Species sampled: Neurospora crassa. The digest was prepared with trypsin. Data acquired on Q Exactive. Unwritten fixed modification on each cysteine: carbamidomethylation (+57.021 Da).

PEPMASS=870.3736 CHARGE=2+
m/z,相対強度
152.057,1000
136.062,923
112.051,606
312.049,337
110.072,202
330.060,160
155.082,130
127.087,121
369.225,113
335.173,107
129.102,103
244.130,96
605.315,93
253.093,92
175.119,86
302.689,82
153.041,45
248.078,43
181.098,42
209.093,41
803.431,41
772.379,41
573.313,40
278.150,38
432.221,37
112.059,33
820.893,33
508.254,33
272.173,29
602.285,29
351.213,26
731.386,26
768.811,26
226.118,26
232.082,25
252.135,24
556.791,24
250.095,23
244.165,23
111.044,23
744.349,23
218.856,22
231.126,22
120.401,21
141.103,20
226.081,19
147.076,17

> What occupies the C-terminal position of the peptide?
Arginine, symbol R.

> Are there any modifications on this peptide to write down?
Yes. Present: phosphorylation on T4, oxidation on M10 and phosphorylation on S12.

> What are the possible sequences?
1. GPPT[Phospho]PPPPVM[Oxidation]HS[Phospho]PPR	0.99

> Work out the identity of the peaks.
110.07 H immonium, 127.09 a2, 155.08 b2, 175.12 y1, 252.14 b3, 272.17 y2, 335.17 b4-H3PO4, 351.21 y3-H2O, 369.23 y3, 432.22 b5-H3PO4, 556.79 y10-H3PO4 2+, 605.32 y11-H3PO4 2+, 744.35 y13-H3PO4 2+

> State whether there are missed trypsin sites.
Missed sites: 0.

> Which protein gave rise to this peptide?
Pre-mRNA-processing protein 45 (NCU03799, Q1K7H1), residues 230 to 244.

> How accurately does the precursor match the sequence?
Error +1.3 ppm vs. calculated m/z 870.3724.

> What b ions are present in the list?
b2 and b3.